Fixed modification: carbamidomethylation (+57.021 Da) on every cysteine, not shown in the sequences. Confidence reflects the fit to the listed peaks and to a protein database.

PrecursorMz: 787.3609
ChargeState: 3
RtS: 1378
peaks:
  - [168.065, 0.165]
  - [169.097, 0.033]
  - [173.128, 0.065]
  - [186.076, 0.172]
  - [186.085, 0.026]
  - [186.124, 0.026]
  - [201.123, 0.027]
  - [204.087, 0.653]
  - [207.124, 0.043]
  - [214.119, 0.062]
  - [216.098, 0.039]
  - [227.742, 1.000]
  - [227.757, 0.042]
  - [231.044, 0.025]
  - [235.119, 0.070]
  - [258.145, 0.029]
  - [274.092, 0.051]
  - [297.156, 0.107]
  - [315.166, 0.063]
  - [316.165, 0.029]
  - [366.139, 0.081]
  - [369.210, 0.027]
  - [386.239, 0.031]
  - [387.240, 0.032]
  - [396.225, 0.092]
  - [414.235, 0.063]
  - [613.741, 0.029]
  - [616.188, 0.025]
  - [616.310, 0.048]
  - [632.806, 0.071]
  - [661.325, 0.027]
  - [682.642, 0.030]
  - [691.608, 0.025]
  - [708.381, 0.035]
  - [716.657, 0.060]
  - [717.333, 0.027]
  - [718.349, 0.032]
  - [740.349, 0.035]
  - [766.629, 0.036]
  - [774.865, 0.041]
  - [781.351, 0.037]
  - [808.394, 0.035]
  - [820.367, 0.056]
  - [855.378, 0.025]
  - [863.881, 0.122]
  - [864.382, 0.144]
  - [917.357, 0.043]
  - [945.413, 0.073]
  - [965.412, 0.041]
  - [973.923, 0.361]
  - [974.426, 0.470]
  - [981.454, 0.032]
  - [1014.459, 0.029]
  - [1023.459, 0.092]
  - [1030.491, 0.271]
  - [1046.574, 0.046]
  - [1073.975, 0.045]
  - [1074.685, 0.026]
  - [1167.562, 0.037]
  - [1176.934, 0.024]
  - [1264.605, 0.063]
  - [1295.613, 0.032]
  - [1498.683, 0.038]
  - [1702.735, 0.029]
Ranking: {"GGVTVGYSCSQPHPSQGPTSNSR": "very strong, 99%"}
Precursor error: -0.1 ppm | Bond coverage: 11 of 22 | Observed mass: 2359.061 Da | Order not fixed by the main ion series: G1-V3, S10-Q11, P12-H13, P14-Q16, P18-R23
Interpreted peaks:
974.426 → y(18)++ iso1
973.923 → y(18)++
1030.491 → y(10)
864.382 → y(16)++ iso1
863.881 → y(16)++
297.156 → b(4)-H2O
1023.459 → y(19)++
396.225 → b(5)-H2O
945.413 → y(17)++
632.806 → y(12)++
315.166 → b(4)
1264.605 → y(12)
414.235 → b(5)
214.119 → b(3)
820.367 → y(15)++
616.310 → b(7)-H2O
1073.975 → y(20)++
965.412 → y(18)-NH3++
781.351 → p-H2O+++
740.349 → y(14)++
718.349 → y(7)
386.239 → a(5)
258.145 → int. GVT
1014.459 → y(19)-H2O++
661.325 → y(6)
186.124 → a(3)

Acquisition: Digestion: trypsin. Note that fragmentation was by HCD.